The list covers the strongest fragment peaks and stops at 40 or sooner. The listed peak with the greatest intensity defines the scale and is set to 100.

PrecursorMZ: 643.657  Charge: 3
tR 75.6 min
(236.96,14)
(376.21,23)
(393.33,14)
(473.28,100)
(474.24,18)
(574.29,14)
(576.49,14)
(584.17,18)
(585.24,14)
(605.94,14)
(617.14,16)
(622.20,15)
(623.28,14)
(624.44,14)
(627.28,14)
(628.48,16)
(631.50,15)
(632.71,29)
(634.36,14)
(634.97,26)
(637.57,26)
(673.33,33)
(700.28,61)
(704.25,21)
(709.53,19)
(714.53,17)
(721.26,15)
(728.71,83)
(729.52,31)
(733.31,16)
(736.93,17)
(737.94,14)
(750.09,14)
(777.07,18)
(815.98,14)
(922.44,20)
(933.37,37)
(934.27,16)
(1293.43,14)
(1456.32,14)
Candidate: YYEQPDNGVLNYPK(+229.16)
Estimated probability: 0.99
Modified residues: a TMT 6/10/11-plex tag on K14; Calculated mass: 1927.9519 Da; Bonds covered: 4 of 13; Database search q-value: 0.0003; Source protein: Sodium/potassium-transporting ATPase subunit beta-2 (ATP1B2, P14415); Position in protein: 134-147; Neutral mass: 1927.949 Da; Order not shown by the fragments: Y1-Q4, P5-N11
Assignments:
(236.96,14) (unassigned)
(376.21,23) (y1)
(393.33,14) (unassigned)
(473.28,100) (y2)
(474.24,18) (y2 isotope)
(574.29,14) (unassigned)
(576.49,14) (unassigned)
(584.17,18) (b4)
(585.24,14) (unassigned)
(605.94,14) (unassigned)
(617.14,16) (unassigned)
(622.20,15) (unassigned)
(623.28,14) (unassigned)
(624.44,14) (unassigned)
(627.28,14) (unassigned)
(628.48,16) (unassigned)
(631.50,15) (unassigned)
(632.71,29) (unassigned)
(634.36,14) (unassigned)
(634.97,26) (unassigned)
(637.57,26) (precursor-H2O+++)
(673.33,33) (y10++)
(700.28,61) (unassigned)
(704.25,21) (unassigned)
(709.53,19) (unassigned)
(714.53,17) (unassigned)
(721.26,15) (unassigned)
(728.71,83) (b12++)
(729.52,31) (unassigned)
(733.31,16) (y4-NH3)
(736.93,17) (unassigned)
(737.94,14) (unassigned)
(750.09,14) (unassigned)
(777.07,18) (unassigned)
(815.98,14) (unassigned)
(922.44,20) (unassigned)
(933.37,37) (unassigned)
(934.27,16) (unassigned)
(1293.43,14) (b11)
(1456.32,14) (unassigned)

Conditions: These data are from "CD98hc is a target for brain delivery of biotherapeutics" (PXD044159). Biological source: Homo sapiens. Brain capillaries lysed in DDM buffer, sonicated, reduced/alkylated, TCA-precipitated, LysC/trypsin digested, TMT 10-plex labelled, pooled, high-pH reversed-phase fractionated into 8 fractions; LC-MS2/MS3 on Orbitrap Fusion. Digested with trypsin. Fragmentation was carried out by CID, with Orbitrap Fusion as the instrument. MS2 resolution: low (0.5 m/z tolerance).